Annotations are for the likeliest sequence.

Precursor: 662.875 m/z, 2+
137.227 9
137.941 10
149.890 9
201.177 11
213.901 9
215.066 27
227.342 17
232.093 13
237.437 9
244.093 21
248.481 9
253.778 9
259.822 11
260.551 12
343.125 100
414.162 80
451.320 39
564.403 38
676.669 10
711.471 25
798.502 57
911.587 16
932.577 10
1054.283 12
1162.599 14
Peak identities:
451.32,y1
564.40,y2
711.47,y3
798.50,y4
911.59,y5
215.07,b2
343.13,b3
414.16,b4
244.09,int(DQ)
Possible identities: {"[Acetyl]-GDQALSFLK[TMTpro]": "99%"}
Mods: acetylation on the N-terminus and a TMTpro tag on K9
Formula: C54[13C]7H98N12[15N]2O18
Share of listed intensity explained: 70%
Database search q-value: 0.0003
Protein match: ADP/ATP translocase 1 (Slc25a4, Q05962)
Location: 2-10
Organism: Rattus norvegicus
Precursor neutral mass: 1323.735 Da
Residues the ladder does not order: G1-D2

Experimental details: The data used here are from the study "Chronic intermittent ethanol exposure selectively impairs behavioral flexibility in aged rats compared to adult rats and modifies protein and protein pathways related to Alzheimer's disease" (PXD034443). The material is from Rattus norvegicus. The sample: material: hippocampus; time: young adult (8 weeks old at start); tmt mix: ethanol gavage and water gavage rats; fraction: 2. The proteins had been digested by trypsin. Acquisition was done on Q Exactive HF.